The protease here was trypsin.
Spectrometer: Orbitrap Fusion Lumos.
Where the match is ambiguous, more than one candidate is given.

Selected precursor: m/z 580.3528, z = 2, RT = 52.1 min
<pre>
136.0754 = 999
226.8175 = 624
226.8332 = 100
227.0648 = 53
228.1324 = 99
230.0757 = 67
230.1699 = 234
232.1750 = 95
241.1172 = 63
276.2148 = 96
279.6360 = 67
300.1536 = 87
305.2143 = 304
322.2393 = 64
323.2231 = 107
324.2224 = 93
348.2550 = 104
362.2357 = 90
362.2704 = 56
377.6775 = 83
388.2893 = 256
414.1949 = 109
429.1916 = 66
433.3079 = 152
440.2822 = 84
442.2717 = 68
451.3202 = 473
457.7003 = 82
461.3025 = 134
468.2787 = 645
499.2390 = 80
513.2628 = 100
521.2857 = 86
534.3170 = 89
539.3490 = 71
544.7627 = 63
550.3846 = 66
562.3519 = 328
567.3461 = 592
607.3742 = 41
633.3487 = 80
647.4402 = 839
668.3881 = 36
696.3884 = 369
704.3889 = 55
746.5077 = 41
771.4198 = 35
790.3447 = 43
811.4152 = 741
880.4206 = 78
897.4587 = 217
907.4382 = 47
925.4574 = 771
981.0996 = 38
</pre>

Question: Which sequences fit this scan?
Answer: ADLNVPVK[TMTpro]
Match confidence: 0.99

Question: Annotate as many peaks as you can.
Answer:
b3: 300.1536
intact tag: 305.2143
b4: 414.1949
y1-H2O: 433.3079
y1: 451.3202
b5: 513.2628
y2: 550.3846
y3: 647.4402
y4: 746.5077

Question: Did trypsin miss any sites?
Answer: None present.

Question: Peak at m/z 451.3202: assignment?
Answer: The peak at m/z 451.3202 is the ion y1, which here means the last residue (K), charge 1+.

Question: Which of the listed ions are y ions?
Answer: y1, y2, y3 and y4.